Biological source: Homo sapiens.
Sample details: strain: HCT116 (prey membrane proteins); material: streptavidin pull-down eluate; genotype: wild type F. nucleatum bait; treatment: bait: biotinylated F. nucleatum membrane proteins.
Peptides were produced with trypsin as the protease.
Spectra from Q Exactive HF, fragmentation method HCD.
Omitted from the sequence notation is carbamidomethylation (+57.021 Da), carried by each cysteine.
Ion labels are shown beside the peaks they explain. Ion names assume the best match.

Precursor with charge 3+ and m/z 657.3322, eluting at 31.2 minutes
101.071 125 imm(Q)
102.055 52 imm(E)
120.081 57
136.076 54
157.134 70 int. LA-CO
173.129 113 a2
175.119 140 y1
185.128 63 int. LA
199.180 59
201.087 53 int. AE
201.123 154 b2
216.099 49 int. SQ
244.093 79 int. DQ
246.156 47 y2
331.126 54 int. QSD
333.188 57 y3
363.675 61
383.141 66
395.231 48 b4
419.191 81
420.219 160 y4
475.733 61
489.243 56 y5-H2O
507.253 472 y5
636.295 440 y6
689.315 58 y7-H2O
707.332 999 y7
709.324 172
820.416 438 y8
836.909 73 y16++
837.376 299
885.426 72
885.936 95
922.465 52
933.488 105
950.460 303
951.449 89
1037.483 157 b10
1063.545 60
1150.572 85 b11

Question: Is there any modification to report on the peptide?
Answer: No, none.

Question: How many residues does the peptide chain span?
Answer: Residue count: 19.

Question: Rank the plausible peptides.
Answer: LSPPPSQSDQLLAESSSAR
Conf.: confident, 99%

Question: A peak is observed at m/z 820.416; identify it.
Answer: m/z 820.416 represents y8, namely the last 8 residues (LAESSSAR), charge 1+.